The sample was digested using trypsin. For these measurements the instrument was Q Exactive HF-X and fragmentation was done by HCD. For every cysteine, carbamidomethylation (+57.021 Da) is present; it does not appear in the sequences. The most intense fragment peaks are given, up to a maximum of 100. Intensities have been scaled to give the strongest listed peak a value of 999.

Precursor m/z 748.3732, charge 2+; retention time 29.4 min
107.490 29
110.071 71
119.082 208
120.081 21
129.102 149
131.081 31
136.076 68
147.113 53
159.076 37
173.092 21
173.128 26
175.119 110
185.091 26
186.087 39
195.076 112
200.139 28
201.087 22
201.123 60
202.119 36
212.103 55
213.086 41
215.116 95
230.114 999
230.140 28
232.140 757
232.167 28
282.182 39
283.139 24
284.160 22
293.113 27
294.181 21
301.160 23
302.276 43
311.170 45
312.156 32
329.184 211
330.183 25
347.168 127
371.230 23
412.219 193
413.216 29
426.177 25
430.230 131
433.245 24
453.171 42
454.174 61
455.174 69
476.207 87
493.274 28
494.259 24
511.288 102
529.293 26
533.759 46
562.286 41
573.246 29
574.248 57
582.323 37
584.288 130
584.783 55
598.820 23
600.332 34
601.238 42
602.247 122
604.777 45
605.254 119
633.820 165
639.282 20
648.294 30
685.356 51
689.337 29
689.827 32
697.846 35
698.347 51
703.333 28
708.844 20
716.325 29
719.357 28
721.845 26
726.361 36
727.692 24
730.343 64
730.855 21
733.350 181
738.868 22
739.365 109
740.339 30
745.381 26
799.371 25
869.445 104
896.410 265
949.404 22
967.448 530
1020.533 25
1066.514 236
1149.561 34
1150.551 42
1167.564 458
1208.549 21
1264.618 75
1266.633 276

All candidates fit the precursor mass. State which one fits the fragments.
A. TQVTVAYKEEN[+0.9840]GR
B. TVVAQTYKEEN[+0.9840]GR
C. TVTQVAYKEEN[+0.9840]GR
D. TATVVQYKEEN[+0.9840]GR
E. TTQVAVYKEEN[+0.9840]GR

Result: A, TQVTVAYKEEN[+0.9840]GR.

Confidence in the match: 99%
Peak annotations: 175.119 y1 +R; 232.140 y2 +G; 347.168 y3 +N[+0.9840]; 476.207 y4 +E; 605.254 y5 +E; 733.350 y6 +K; 896.410 y7 +Y; 967.448 y8 +A; 1066.514 y9 +V; 533.759 y9++; 1167.564 y10 +T; 584.288 y10++; 1266.633 y11 +V; 633.820 y11++; 697.846 y12++ +Q; 230.114 b2 +TQ; 329.184 b3 +V; 430.230 b4 +T; 529.293 b5 +V; 600.332 b6 +A; 1020.533 b9 +YKE; 1149.561 b10 +E; 1264.618 b11 +N[+0.9840]; 215.116 y2-NH3; 716.325 y6-NH3; 1150.551 y10-NH3; 689.337 y12-NH3++; 212.103 b2-H2O; 213.086 b2-NH3; 311.170 b3-H2O; 312.156 b3-NH3; 412.219 b4-H2O; 511.288 b5-H2O; 582.323 b6-H2O; 745.381 b7-H2O; 202.119 a2; 739.365 precursor-H2O++; 173.128 internal-VT-CO; 201.123 internal-VT; 371.230 internal-VTVA; 136.076 Imm-Y; 698.347 y12++ iso1